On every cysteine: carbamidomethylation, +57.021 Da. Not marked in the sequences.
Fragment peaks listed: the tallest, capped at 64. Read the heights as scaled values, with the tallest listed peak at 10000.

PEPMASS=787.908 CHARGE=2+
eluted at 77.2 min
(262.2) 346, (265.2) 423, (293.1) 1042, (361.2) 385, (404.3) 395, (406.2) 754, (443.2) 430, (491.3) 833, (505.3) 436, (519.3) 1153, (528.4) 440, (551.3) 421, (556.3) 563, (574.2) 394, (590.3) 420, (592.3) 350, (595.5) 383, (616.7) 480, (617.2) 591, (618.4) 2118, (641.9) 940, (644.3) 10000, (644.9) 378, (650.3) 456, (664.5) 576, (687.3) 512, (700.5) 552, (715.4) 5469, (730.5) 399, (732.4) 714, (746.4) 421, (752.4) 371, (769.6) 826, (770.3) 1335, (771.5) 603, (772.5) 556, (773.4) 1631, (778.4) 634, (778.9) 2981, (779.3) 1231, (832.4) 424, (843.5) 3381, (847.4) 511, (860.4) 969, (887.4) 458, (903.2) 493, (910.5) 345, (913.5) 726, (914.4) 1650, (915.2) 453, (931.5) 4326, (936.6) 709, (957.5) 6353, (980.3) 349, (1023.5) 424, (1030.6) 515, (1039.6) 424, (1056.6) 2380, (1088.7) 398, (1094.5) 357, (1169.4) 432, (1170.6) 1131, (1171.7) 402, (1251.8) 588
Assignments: y2 = 262.2 | y3 = 361.2 | y6 = 644.3 | y7 = 715.4 | y9 = 843.5 | y10 = 957.5 | y11 = 1056.6 | y13^2 = 641.9 | b2 = 293.1 | b3 = 406.2 | b4 = 519.3 | b5 = 618.4 | b6 = 732.4 | b8 = 860.4 | b9 = 931.5 | y11-17 = 1039.6 | b9-18 = 913.5 | b9-17 = 914.4 | a2 = 265.2 | a4 = 491.3 | a5 = 590.3 | precursor-18^2 = 778.9
Suggested sequence: YELLVNGAAPGEVSR (confidence 0.99)
PTMs: none
Molecular formula: C69H111N19O23
Calculated monoisotopic mass: 1573.8100 Da
Intensity explained: 67%
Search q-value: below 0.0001
Source protein: NAD(+) ADP-ribosyltransferase (AB1Y20_005782, A0AB34J1Z4)
Position in protein: 218-232
Taxon: Prymnesium parvum

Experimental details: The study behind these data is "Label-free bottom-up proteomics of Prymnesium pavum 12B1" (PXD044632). Sample origin: Prymnesium parvum. Conditions of this sample: strain: 12B1; material: lyophilized cell pellet; extract: tryptic peptides (urea/SDS lysate). Peptides were generated by digestion with trypsin. Fragmentation was carried out by CID, with Orbitrap Fusion as the instrument. Low-resolution MS/MS; allow 0.5 m/z on fragment masses.